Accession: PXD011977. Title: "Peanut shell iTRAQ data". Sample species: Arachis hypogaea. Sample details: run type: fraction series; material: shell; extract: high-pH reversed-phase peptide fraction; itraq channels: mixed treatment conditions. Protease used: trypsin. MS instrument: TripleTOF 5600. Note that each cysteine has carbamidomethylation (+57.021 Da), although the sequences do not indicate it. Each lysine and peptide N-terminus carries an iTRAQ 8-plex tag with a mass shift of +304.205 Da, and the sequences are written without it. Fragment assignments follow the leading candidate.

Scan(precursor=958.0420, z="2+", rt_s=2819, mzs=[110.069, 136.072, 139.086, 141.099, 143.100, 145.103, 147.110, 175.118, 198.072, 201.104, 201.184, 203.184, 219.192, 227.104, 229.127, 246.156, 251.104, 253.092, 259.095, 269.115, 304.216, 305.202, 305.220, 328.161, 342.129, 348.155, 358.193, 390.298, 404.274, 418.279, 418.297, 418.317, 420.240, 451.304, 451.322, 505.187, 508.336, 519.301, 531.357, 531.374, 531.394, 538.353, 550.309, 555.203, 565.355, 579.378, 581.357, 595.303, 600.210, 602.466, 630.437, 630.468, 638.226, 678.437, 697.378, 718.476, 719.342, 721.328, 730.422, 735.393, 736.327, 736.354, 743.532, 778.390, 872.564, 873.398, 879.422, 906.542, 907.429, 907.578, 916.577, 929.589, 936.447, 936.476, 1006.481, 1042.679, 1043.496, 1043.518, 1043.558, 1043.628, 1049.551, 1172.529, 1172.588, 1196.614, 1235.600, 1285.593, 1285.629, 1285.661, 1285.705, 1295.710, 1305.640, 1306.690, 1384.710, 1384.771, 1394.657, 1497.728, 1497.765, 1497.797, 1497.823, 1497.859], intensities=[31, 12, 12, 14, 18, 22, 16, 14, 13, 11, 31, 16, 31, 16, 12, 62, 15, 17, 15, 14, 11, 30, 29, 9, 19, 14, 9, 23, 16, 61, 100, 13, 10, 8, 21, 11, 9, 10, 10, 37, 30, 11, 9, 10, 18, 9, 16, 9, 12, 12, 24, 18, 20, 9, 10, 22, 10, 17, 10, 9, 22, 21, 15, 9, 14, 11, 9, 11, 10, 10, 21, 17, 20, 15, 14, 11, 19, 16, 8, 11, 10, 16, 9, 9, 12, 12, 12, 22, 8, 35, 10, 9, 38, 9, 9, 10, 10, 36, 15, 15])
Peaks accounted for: y1 = 175.12, y2 = 246.16, y6 = 736.35, y7 = 873.40, y9 = 1043.52, y10 = 1172.53, y11 = 1285.63, y12 = 1384.71, y13 = 1497.80, b1 = 418.30, b2 = 531.37, b4 = 743.53, b5 = 872.56, b6 = 929.59, b7 = 1042.68, y2-NH3 = 229.13, b8-H2O 2+ = 581.36, a1 = 390.30, immonium H = 110.07
Shortlist:
1. ILVIEGLHPMFDAR | 99%
Modifications: only the fixed ones | Error: -0.5 ppm | Backbone bonds with an ion: 10 of 13 | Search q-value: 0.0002 | Organism: Arachis hypogaea | Stretches of unproven order: P9-D12